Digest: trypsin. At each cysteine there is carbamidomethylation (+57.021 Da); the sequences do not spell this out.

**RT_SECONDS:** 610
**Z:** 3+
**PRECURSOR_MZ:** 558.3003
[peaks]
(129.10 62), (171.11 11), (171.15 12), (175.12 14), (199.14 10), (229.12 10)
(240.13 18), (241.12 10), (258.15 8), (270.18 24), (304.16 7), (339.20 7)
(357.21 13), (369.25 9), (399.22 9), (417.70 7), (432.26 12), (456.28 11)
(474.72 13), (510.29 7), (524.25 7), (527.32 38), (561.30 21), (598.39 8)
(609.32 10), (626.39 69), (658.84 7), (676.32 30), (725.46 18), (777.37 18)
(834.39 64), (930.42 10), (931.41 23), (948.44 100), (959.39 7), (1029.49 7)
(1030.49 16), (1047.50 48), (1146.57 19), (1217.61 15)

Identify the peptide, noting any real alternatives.
KEVVAVVNGTDEKER, 99%

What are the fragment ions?
* 171.11 = internal-VA
* 171.15 = internal-VV-CO
* 175.12 = y1+
* 199.14 = internal-VV
* 229.12 = internal-EV
* 240.13 = b2-H2O+
* 241.12 = b2-NH3+
* 258.15 = b2+
* 270.18 = internal-VVA
* 304.16 = y2+
* 339.20 = b3-H2O+
* 357.21 = b3+
* 369.25 = internal-VVAV
* 399.22 = internal-EVVA
* 417.70 = y7++
* 432.26 = y3+
* 456.28 = b4+
* 474.72 = y8++
* 510.29 = b5-NH3+
* 524.25 = y9++
* 527.32 = b5+
* 561.30 = y4+
* 598.39 = a6+
* 626.39 = b6+
* 658.84 = y12++
* 676.32 = y5+
* 725.46 = b7+
* 777.37 = y6+
* 834.39 = y7+
* 930.42 = y8-H2O+
* 931.41 = y8-NH3+
* 948.44 = y8+
* 1029.49 = y9-H2O+
* 1047.50 = y9+
* 1146.57 = y10+
* 1217.61 = y11+

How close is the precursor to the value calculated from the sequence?
m/z calculated: 558.3003. Resulting error: -0.1 ppm.